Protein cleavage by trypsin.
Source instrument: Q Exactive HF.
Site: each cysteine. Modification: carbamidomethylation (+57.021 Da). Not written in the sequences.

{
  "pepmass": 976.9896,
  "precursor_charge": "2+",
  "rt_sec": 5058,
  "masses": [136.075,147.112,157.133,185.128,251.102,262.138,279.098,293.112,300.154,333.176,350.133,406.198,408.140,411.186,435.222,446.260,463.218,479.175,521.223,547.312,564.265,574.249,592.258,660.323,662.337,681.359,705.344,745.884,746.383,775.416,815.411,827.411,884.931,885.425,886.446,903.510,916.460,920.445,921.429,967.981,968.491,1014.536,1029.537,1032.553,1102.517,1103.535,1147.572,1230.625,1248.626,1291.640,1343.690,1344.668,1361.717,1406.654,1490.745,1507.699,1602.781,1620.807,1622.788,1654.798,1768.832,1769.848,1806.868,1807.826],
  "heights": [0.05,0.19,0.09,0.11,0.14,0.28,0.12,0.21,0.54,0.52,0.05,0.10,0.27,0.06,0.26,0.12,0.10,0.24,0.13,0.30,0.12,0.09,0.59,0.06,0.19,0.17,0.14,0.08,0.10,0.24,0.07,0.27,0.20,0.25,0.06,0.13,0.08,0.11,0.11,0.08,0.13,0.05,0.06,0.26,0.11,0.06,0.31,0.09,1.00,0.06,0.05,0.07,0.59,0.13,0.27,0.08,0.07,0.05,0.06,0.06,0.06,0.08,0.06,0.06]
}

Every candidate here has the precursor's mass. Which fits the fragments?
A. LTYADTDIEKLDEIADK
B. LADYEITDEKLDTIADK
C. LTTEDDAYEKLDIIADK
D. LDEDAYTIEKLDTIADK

B, LADYEITDEKLDTIADK. Matched b and y ions per candidate: 9 for A, 30 for B, 8 for C and 16 for D.

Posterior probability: 0.99
What each peak is:
y(1): 147.112
y(2): 262.138
y(3): 333.176
y(4): 446.260
y(5): 547.312
y(6): 662.337
y(7): 775.416
y(8): 903.510
y(9): 1032.553
y(10): 1147.572
y(11): 1248.626
y(12): 1361.717
y(12)^2: 681.359
y(13): 1490.745
y(13)^2: 745.884
y(14)^2: 827.411
y(15): 1768.832
y(15)^2: 884.931
y(16)^2: 920.445
b(2): 185.128
b(3): 300.154
b(4): 463.218
b(5): 592.258
b(6): 705.344
b(8): 921.429
b(11): 1291.640
b(12): 1406.654
b(13): 1507.699
b(14): 1620.807
b(16): 1806.868
y(9)-18: 1014.536
y(11)-18: 1230.625
y(12)-18: 1343.690
y(12)-17: 1344.668
b(5)-18: 574.249
b(14)-18: 1602.781
a(2): 157.133
a(4): 435.222
a(5): 564.265
prec-18^2: 967.981
internal DY-28: 251.102
internal DY: 279.098
internal YE: 293.112
internal ADY: 350.133
internal YEI: 406.198
internal DYE: 408.140
internal ADYE: 479.175
internal DYEI: 521.223
imm(Y): 136.075
y(13)^2 M+1: 746.383
y(15)^2 M+1: 885.425
y(15) M+1: 1769.848